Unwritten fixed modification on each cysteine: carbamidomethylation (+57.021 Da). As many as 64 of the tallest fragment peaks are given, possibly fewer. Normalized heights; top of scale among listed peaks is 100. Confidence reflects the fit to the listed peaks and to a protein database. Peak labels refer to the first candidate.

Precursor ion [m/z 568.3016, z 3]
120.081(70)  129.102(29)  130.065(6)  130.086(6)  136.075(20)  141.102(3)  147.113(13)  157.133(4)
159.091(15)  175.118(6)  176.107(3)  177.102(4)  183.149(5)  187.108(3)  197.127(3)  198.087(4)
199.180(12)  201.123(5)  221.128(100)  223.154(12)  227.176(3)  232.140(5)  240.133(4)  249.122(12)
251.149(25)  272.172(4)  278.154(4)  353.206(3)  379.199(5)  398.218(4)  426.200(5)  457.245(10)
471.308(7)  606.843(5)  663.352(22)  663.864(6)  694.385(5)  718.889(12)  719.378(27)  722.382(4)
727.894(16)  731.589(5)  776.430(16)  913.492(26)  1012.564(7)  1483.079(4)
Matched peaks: y1 +K at 147.11; y2 +M at 278.15; y3 +T at 379.20; y6 +GLN at 663.35; y7 +L at 776.43; y8 +H at 913.49; y8^2+ at 457.25; y9 +V at 1012.56; y11^2+ +SL at 606.84; y12^2+ +N at 663.86; y13^2+ +Q at 727.89; b2 +TF at 249.12; y1-18 at 129.10; y1-17 at 130.09; y13-18^2+ at 718.89; y13-17^2+ at 719.38; a2 at 221.13; int SL at 201.12; int HL-28 at 223.15; int HL at 251.15; immonium F at 120.08
Likeliest peptide: TFQNSLVHLGLNTMK [99%]
Mods: none; Elemental formula: C75H123N21O22S; Calculated monoisotopic mass: 1701.8872 Da; Error: -2.5 ppm; Taxon: Mus musculus; Precursor neutral mass: 1701.883 Da; Order not fixed by the main ion series: T1-F2, S5-L6, G10-N12

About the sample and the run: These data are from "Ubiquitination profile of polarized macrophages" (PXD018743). Organism(s): Mus musculus. Sample details: material: macrophages; treatment: vehicle (PBS); extract: K-ε-GG ubiquitin remnant peptide enrichment. The protease used was trypsin. The fragmentation method was HCD, and the measurements were made on Q Exactive.